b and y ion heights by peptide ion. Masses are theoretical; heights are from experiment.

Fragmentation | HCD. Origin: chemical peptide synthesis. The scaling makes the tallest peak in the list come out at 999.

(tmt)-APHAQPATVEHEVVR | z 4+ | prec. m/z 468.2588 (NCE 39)
(175.1190 370) "y1"
(268.1631 999) "b3++"
(274.1874 100) "y2"
(301.2073 999) "b1"
(303.6817 280) "b4++"
(320.1823 200) "y5++"
(367.7110 689) "b5++"
(373.2558 290) "y3"
(384.7036 20) "y6++"
(398.2601 619) "b2"
(416.2374 60) "b6++"
(434.2378 50) "y7++"
(451.7559 90) "b7++"
(484.7616 110) "y8++"
(502.2984 490) "y4"
(520.2802 50) "y9++"
(535.3190 360) "b3"
(568.8066 20) "y10++"
(606.3561 250) "b4"
(616.3353 10) "b10++"
(639.3573 430) "y5"
(734.4147 230) "b5"
(768.3999 330) "y6"
(867.4683 150) "y7"
(968.5160 150) "y8"
(1039.5531 130) "y9"
(1136.6058 50) "y10"

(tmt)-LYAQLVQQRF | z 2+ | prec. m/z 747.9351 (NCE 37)
(166.0863 87) "y1"
(322.1874 65) "y2"
(343.2543 608) "b1"
(450.2459 43) "y3"
(506.3176 413) "b2"
(577.3547 348) "b3"
(578.3045 109) "y4"
(665.3956 152) "b9++"
(705.4133 999) "b4"
(818.4974 825) "b5"
(917.5658 456) "b6"
(918.5156 282) "y7"
(989.5527 478) "y8"
(1045.6244 130) "b7"
(1152.6160 825) "y9"
(1173.6830 87) "b8"

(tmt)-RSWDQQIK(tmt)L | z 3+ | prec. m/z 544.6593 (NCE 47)
(132.1019 40) "y1"
(193.6393 120) "b1++"
(237.1553 130) "b2++"
(330.1950 50) "b3++"
(387.7084 999) "b4++"
(451.7377 160) "b5++"
(473.3033 40) "b2"
(489.3598 539) "y2"
(515.7670 170) "b6++"
(572.3090 20) "b7++"
(602.4438 140) "y3"
(659.3827 60) "b3"
(730.5024 40) "y4"
(774.4096 290) "b4"
(858.5610 20) "y5"
(902.4682 110) "b5"
(1030.5267 50) "b6"
(1143.6108 10) "b7"

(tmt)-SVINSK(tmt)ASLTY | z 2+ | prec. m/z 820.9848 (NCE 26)
(283.1288 30) "y2"
(317.2022 100) "b1"
(416.2707 140) "b2"
(529.3547 120) "b3"
(544.3474 130) "b6++"
(579.8660 180) "b7++"
(623.3820 390) "b8++"
(643.3976 80) "b4"
(679.9240 819) "b9++"
(730.4479 999) "b10++"
(911.5400 40) "y6"
(998.5720 80) "y7"
(1112.6149 150) "y8"
(1158.7247 20) "b7"
(1225.6990 140) "y9"
(1245.7567 20) "b8"
(1324.7673 80) "y10"

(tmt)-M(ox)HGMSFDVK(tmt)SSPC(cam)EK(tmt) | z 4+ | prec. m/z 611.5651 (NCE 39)
(257.6359 559) "b2++"
(286.1466 999) "b3++"
(333.1781 60) "y3++"
(351.6669 190) "b4++"
(376.2757 519) "y1"
(377.2056 70) "b1"
(381.7045 310) "y4++"
(395.1829 220) "b5++"
(468.7171 40) "b6++"
(503.2649 80) "b9+++"
(505.3183 380) "y2"
(514.2645 120) "b2"
(526.2306 290) "b7++"
(571.2860 150) "b3"
(647.3655 280) "y7++"
(665.3490 420) "y3"
(696.8997 280) "y8++"
(702.3265 80) "b4"
(754.4131 270) "y9++"
(762.4017 719) "y4"
(827.9474 160) "y10++"
(841.4257 40) "b11++"
(849.4338 80) "y5"
(871.4634 230) "y11++"
(936.4658 120) "y6"
(936.9836 40) "y12++"

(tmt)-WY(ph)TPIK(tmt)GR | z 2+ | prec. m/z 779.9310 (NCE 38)
(175.1190 609) "y1"
(232.1404 699) "y2"
(400.2712 150) "y5++"
(416.2495 999) "b1"
(450.7950 70) "y6++"
(589.3983 919) "y3"
(659.2792 589) "b2"
(664.3644 320) "b6++"
(692.8752 280) "b7++"
(760.3268 519) "b3"
(799.5352 879) "y5"
(857.3796 40) "b4"
(900.5828 290) "y6"
(970.4637 300) "b5"
(1143.6124 250) "y7"
(1327.7216 40) "b6"

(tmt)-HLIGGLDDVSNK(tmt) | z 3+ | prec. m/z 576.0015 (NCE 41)
(184.1182 10) "b1++"
(240.6602 50) "b2++"
(297.2023 40) "b3++"
(325.7130 130) "b4++"
(354.2237 210) "b5++"
(367.2291 819) "b1"
(376.2757 390) "y1"
(410.7657 20) "b6++"
(468.2792 90) "b7++"
(480.3132 869) "b2"
(490.3187 360) "y2"
(525.7927 90) "b8++"
(577.3507 999) "y3"
(593.3973 430) "b3"
(650.4187 150) "b4"
(676.4191 110) "y4"
(707.4402 460) "b5"
(791.4460 60) "y5"
(820.5242 50) "b6"
(906.4730 50) "y6"
(935.5512 70) "b7"
(1050.5781 200) "b8"

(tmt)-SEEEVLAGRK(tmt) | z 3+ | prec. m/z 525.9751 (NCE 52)
(266.6920 20) "y2++"
(295.2028 40) "y3++"
(317.2022 340) "b1"
(330.7213 60) "y4++"
(376.2757 639) "y1"
(387.2634 40) "y5++"
(436.7976 60) "y6++"
(446.2448 589) "b2"
(501.3189 30) "y7++"
(565.8402 20) "y8++"
(575.2874 829) "b3"
(589.3983 20) "y3"
(660.4354 50) "y4"
(704.3300 999) "b4"
(773.5195 30) "y5"
(803.3984 210) "b5"
(872.5879 30) "y6"
(916.4825 40) "b6"
(987.5196 10) "b7"
(1001.6305 10) "y7"

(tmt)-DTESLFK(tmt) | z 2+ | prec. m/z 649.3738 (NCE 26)
(345.1971 879) "b1"
(376.2757 799) "y1"
(446.2448 290) "b2"
(523.3442 759) "y2"
(575.2874 999) "b3"
(636.4282 400) "y3"
(662.3195 420) "b4"
(723.4603 909) "y4"
(775.4035 599) "b5"
(852.5028 290) "y5"
(922.4719 599) "b6"
(953.5505 899) "y6"